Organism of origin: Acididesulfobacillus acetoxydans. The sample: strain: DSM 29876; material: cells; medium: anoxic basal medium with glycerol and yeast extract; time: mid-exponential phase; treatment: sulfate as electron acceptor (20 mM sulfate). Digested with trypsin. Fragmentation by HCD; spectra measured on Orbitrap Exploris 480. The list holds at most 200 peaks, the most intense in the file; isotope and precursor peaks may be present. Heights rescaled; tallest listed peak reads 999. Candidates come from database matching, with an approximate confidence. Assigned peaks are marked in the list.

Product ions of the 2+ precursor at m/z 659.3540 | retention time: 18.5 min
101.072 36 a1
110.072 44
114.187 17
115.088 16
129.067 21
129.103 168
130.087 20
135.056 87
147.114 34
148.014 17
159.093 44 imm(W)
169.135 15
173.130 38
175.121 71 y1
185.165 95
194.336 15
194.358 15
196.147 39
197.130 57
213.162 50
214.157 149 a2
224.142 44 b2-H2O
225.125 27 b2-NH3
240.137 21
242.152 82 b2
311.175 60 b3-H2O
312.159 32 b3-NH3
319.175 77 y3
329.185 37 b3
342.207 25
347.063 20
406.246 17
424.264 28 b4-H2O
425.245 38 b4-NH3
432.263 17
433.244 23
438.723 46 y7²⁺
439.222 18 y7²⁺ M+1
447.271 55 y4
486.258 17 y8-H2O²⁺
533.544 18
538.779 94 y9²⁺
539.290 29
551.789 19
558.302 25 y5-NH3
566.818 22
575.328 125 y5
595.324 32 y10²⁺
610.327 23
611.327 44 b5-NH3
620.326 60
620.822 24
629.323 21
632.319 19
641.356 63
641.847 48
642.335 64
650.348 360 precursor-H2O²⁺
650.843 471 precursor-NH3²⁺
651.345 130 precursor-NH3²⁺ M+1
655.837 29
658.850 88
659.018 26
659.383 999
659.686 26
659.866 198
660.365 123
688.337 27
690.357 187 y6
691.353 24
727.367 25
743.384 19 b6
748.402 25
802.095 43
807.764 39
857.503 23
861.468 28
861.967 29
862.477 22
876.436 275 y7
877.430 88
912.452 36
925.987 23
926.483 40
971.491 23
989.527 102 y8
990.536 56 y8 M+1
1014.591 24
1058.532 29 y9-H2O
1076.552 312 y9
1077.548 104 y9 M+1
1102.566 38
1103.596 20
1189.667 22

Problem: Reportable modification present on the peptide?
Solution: No.

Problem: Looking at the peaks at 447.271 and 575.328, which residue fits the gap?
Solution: Gap 128.057: glutamine (Q), residue mass 128.059.

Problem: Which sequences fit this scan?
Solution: QLSLWDQKGSR
Estimated probability: 99%

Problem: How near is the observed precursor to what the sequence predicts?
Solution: m/z (calc) = 659.3491; error = +7.4 ppm.

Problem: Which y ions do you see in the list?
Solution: y1, y3, y4, y5, y6, y7, y8, y9 and y10.